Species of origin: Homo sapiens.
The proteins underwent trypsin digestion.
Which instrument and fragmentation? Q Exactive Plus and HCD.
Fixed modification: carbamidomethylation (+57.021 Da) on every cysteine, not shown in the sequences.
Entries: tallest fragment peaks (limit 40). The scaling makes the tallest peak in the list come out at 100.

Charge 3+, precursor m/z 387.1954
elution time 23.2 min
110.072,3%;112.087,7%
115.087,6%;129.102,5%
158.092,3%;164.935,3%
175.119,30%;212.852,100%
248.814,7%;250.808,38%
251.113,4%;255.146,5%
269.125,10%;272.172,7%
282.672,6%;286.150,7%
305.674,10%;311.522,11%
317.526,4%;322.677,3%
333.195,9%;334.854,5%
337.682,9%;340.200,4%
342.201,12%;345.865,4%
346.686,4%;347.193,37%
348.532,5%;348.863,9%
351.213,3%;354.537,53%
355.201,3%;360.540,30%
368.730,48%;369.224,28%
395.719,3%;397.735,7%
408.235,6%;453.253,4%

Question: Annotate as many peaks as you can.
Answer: y1 +R = 175.119 | y2 +P = 272.172 | y3 +P = 369.224 | b2 +ER = 286.150 | b5^2 +PAR = 305.674 | y1-NH3 = 158.092 | y2-NH3 = 255.146 | y3-H2O = 351.213 | y6-H3PO4^2 = 340.200 | b2-NH3 = 269.125 | b6-H3PO4^2 = 347.193 | b7-H3PO4^2 = 395.719 | precursor-H3PO4^3 = 354.537 | immonium R-NH3 = 112.087

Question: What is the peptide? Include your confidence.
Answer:
  ERPART[+79.9663]PPR (prob. 0.98)

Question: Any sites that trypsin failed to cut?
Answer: 1, C-terminal to R5.

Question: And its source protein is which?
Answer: Zinc finger CCCH domain-containing protein 18 (ZC3H18, Q86VM9), residues 672 to 680.

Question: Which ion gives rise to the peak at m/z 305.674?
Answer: m/z 305.674 represents b5^2, namely the first 5 residues (ERPAR), charge 2+.

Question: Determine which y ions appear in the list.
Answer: y1, y2 and y3.